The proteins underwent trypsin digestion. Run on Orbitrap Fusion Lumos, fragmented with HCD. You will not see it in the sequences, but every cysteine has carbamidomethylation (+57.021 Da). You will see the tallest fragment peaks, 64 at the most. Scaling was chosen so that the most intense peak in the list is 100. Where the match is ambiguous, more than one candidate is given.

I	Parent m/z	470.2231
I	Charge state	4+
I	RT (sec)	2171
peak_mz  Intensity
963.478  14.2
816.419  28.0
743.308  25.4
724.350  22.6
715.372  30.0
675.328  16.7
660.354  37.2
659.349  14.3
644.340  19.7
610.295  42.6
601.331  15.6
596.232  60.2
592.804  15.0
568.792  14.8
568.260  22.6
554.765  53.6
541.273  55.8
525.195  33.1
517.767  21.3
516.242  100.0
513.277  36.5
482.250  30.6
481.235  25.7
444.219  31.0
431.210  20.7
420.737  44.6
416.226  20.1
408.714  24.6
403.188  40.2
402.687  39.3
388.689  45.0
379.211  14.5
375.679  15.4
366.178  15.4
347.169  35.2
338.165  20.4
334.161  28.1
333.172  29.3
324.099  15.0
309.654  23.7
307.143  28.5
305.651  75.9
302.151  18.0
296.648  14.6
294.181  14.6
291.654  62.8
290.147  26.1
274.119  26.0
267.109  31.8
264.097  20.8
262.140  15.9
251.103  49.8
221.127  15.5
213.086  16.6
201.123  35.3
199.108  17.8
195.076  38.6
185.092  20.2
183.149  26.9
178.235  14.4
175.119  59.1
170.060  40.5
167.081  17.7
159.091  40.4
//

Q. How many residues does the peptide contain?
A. It contains 16 residues.

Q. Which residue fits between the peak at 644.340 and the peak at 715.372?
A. Spacing 71.032 -> alanine (A), residue mass 71.037.

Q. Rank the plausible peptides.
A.
* HEEEAFTAFTAKPEDR (secure, 99%)

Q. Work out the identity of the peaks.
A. 516.242 (y4), 596.232 (b5), 175.119 (y1), 525.195 (b4), 267.109 (b2), 482.250 (y8^2), 715.372 (y6), 816.419 (y7), 290.147 (y2), 743.308 (b6), 408.714 (y7^2), 517.767 (y9^2), 644.340 (y5), 963.478 (y8)

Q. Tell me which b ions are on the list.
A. b2, b4, b5 and b6.